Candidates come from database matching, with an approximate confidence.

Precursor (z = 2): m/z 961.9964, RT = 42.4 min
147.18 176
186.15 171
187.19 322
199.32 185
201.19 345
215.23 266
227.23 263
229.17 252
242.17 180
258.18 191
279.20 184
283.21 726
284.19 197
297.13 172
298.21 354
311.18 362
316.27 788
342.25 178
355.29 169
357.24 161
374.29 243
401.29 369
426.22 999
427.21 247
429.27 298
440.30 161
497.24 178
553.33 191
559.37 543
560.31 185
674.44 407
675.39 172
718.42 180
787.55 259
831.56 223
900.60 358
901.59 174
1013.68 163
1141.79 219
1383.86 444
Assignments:
147.18 → y1
374.29 → y3
559.37 → y5
674.44 → y6
787.55 → y7
900.60 → y8
1013.68 → y9
1141.79 → y11
311.18 → b2
426.22 → b3
242.17 → y2-H2O
357.24 → y3-NH3
283.21 → a2
497.24 → a4
427.21 → b3 isotope
560.31 → y5 isotope
675.39 → y6 isotope
901.59 → y8 isotope
Rank 1: FYDVEQGAILIDGQNIK
Est. probability: 99%
Elemental formula: C87H135N21O28
Explained intensity: 49%
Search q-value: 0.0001
From protein: ATP-binding cassette sub-family B member 6 (LOC726867, A0A7M7G0A0)
Organism: Apis mellifera
Order not shown by the fragments: F1-Y2, V4-Q6, G7-A8, G13-Q14, N15-I16

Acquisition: The sample was obtained from Apis mellifera. Sample details: material: hemocytes; extract: cell-surface tryptic shaving peptides. Protease: trypsin. Instrument used: Orbitrap Exploris 240. Fragmentation used: HCD. Fragment tolerance: 0.5 m/z.